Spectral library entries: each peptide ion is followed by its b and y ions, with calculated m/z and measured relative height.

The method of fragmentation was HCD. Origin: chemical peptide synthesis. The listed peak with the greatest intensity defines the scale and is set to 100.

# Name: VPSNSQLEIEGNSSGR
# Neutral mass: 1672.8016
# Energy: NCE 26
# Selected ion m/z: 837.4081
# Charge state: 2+
   Product m/z       height %     annotation
       577.269             29            y6+
       613.294              7            b6+
       706.311             29            y7+
       726.378              7            b7+
       787.874            100          y15++
       819.396             29            y8+
       855.421              7            b8+
       948.438             29            y9+
      1061.522             21           y10+
      1189.581              7           y11+
      1276.613              7           y12+
      1477.688             14           y14+
$$$$

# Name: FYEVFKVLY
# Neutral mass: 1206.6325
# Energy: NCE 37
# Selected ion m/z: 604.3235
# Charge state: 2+
   Product m/z       height %     annotation
       182.081             67            y1+
       295.165             25            y2+
       311.139            100            b2+
       394.234              7            y3+
       440.182             67            b3+
       522.329             33            y4+
       539.250             30            b4+
       669.397             21            y5+
       686.318              5            b5+
       768.465              9            y6+
       897.508              8            y7+
       913.482             23            b7+
$$$$

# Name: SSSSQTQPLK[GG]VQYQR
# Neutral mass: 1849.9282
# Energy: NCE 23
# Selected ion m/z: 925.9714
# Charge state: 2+
   Product m/z       height %     annotation
       175.119              5            y1+
       303.178              5            y2+
       466.241             11            y3+
       477.194              7            b5+
       573.325              1           y8++
       578.242              9            b6+
       594.299             21            y4+
       687.878              3          y10++
       693.368             26            y5+
       706.300             27            b7+
       751.907              5          y11++
       795.423              7          y12++
       838.939             10          y13++
       882.455              1          y14++
       916.437              5            b9+
       935.506             14            y6+
      1048.590              3            y7+
      1145.643            100            y8+
      1158.575             13           b10+
      1257.643             11           b11+
      1273.701             15            y9+
      1374.749             12           y10+
      1385.702              5           b12+
      1548.765              1           b13+
      1676.824              2           b14+
$$$$